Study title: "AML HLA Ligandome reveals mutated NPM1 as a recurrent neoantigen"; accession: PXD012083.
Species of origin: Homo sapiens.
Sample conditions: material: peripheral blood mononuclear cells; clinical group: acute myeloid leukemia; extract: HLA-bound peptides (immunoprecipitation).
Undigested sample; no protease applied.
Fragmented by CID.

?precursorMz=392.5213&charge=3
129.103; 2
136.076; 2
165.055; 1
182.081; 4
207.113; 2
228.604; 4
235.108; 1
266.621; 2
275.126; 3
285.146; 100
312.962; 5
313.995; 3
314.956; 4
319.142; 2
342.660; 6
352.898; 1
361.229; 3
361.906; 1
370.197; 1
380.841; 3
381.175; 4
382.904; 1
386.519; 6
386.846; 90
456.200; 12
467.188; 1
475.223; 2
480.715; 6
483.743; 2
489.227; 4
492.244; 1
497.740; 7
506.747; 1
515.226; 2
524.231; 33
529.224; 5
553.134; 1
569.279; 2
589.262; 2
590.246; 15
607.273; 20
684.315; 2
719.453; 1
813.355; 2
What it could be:
#1 KSFEDIHHY [99%]
Mods: none
Elemental formula: C54H74N14O16
Precursor mass error: +1.1 ppm
Explained intensity: 88%
Organism: Homo sapiens
Precursor neutral mass: 1174.542 Da
Order not fixed by the main ion series: none
Fragment annotation:
  182.08 y1
  319.14 y2
  456.20 y3
  228.60 y3^2
  569.28 y4
  285.15 y4^2
  684.32 y5
  342.66 y5^2
  813.36 y6
  480.72 y7^2
  524.23 y8^2
  492.24 b4
  607.27 b5
  497.74 b8^2
  515.23 y8-H2O^2
  475.22 b4-NH3
  589.26 b5-H2O
  590.25 b5-NH3
  489.23 b8-NH3^2
  386.52 precursor-H2O^3
  386.85 precursor-NH3^3
  207.11 internal-SF-CO
  235.11 internal-SF
  275.13 internal-HH
  136.08 imm Y